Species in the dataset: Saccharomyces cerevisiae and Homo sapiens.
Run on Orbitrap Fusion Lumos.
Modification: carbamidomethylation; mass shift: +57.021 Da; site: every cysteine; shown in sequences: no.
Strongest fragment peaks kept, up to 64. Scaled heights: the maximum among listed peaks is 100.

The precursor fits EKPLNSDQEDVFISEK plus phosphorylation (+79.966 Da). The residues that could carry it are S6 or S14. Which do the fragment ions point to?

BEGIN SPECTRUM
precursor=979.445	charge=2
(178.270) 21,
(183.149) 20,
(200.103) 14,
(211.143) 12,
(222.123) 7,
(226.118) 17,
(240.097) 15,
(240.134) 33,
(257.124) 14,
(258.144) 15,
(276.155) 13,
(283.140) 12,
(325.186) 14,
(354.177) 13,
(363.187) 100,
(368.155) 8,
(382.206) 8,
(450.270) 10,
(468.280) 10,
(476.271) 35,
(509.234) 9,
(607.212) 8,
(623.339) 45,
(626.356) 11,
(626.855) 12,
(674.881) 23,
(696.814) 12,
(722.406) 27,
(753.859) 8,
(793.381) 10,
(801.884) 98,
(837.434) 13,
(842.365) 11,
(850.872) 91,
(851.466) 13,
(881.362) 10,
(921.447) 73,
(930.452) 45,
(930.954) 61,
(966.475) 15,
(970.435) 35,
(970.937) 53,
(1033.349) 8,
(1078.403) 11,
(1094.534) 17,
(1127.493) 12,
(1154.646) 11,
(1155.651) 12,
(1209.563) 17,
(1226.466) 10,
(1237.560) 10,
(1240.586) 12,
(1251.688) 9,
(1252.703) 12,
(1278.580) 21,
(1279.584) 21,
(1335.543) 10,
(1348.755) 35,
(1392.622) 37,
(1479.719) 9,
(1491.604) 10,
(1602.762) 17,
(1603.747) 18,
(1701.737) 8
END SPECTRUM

So it is S6: EKPLNS[Phospho]DQEDVFISEK. Take y3+ at 363.187, y4+ at 476.271 and y5+ at 623.339: this evidence fits S6 and not S14.

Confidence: high
Annotation: 276.155 y2+, 363.187 y3+, 476.271 y4+, 623.339 y5+, 722.406 y6+, 837.434 y7+, 966.475 y8+, 1094.534 y9+, 1209.563 y10+, 850.872 y14++, 258.144 b2+, 468.280 b4+, 1335.543 b11+, 1278.580 y11-H3PO4+, 1392.622 y12-H3PO4+, 696.814 y12-H3PO4++, 1602.762 y14-H3PO4+, 801.884 y14-H3PO4++, 842.365 y14-NH3++, 240.134 b2-H2O+, 450.270 b4-H2O+, 1237.560 b11-H3PO4+, 930.452 parent-H3PO4++, 970.435 parent-H2O++, 183.149 int. PL-CO, 211.143 int. PL, 325.186 int. PLN, 607.212 int. PLNS[Phospho]D, 930.954 parent-H3PO4++ isotope, 970.937 parent-H2O++ isotope, 1279.584 y11-H3PO4+ isotope, 1603.747 y14-H3PO4+ isotope